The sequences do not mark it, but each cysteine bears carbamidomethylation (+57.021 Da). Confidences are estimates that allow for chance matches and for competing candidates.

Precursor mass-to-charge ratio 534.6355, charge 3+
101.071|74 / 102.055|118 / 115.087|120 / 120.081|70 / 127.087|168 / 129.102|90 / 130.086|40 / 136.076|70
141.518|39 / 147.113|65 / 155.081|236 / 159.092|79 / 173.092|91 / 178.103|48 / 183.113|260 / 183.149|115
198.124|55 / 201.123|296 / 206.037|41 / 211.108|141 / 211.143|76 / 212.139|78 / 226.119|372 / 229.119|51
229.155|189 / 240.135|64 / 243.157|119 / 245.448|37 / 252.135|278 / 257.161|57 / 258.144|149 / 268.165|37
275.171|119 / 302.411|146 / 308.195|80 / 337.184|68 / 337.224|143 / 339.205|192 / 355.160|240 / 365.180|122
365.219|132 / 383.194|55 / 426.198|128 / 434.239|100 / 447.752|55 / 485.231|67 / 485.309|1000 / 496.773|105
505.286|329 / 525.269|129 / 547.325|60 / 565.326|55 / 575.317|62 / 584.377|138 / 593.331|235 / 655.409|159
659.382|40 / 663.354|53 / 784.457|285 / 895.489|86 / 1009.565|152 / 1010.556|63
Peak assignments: 147.113 y1 +K | 275.171 y2 +Q | 485.309 y4 +PL | 243.157 y4++ | 584.377 y5 +V | 655.409 y6 +A | 784.457 y7 +E | 1009.565 y9 +PQ | 505.286 y9++ | 229.119 b2 +EV | 383.194 b4 +GP | 593.331 b6 +PL | 129.102 y1-H2O | 130.086 y1-NH3 | 257.161 y2-H2O | 895.489 y8-NH3 | 447.752 y8-H2O++ | 496.773 y9-NH3++ | 211.108 b2-H2O | 365.180 b4-H2O | 575.317 b6-H2O | 102.055 a1 | 201.123 a2 | 258.144 a3 | 127.087 internal-GP-CO | 155.081 internal-GP | 183.149 internal-PL-CO | 198.124 internal-PQ-CO | 211.143 internal-PL | 226.119 internal-PQ | 252.135 internal-GPP | 268.165 internal-AVP | 308.195 internal-PPL | 339.205 internal-LPQ | 355.160 internal-PQE | 365.219 internal-GPPL | 426.198 internal-PQEA | 525.269 internal-PQEAV | 101.071 Q immonium
Rank 1: EVGPPLPQEAVPLQK - 99%
PTMs: none | Calculated monoisotopic mass: 1600.8825 Da | Intensity explained: 76% | Source protein: Extracellular matrix protein 1 (ECM1, Q16610) | Measured neutral mass: 1600.885 Da | Residues the ladder does not order: E1-V2, G3-P4, P5-L6, P7-Q8, P12-L13

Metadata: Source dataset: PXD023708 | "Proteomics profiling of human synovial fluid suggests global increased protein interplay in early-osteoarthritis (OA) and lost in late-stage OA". The sample material stems from Homo sapiens. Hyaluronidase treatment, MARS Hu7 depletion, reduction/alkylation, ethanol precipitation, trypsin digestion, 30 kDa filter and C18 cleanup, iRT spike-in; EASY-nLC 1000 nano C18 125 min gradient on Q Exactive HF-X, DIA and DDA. Sample conditions: material: synovial fluid; clinical group: knee osteoarthritis. Digestion protease: trypsin. The fragmentation method was HCD, and the measurements were made on Q Exactive HF-X.